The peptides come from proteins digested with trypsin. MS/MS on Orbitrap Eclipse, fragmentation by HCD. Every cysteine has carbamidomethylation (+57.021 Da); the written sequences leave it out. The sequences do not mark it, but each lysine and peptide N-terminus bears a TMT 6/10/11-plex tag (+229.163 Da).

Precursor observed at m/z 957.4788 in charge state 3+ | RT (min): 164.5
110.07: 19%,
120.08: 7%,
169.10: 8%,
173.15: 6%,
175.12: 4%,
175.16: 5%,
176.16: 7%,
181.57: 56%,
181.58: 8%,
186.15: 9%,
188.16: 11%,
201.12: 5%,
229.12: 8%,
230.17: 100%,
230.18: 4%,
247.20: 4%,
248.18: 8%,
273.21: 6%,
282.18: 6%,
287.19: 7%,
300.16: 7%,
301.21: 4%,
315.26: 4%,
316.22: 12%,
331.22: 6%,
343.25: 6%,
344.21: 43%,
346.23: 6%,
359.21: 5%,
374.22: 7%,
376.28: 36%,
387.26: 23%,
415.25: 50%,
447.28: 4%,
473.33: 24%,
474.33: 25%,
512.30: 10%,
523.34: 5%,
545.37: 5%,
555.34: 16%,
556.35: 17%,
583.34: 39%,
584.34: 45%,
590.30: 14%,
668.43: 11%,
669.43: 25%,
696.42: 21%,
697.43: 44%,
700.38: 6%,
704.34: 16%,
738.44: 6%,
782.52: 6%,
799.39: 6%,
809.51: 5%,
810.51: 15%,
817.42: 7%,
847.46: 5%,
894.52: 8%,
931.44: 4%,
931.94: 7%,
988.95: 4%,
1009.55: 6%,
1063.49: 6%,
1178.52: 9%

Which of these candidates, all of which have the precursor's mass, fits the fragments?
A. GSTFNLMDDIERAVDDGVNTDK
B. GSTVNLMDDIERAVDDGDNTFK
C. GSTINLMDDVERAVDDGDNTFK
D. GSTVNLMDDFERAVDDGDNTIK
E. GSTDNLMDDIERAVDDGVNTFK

Choose E, GSTDNLMDDIERAVDDGVNTFK.

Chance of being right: 99%
Annotation:
ion	m/z
tag ion	230.17
y1	376.28
b5	704.34
b4	590.30
b9	1178.52
y6	894.52
b1	287.19
b6	817.42
imm. F	120.08
b15^2 isotope	931.94
b2	374.22
b8	1063.49
a2	346.23
y4	738.44
y19^3	799.39
y7	1009.55
y2	523.34
a3	447.28
b16^2	988.95
b15^2	931.44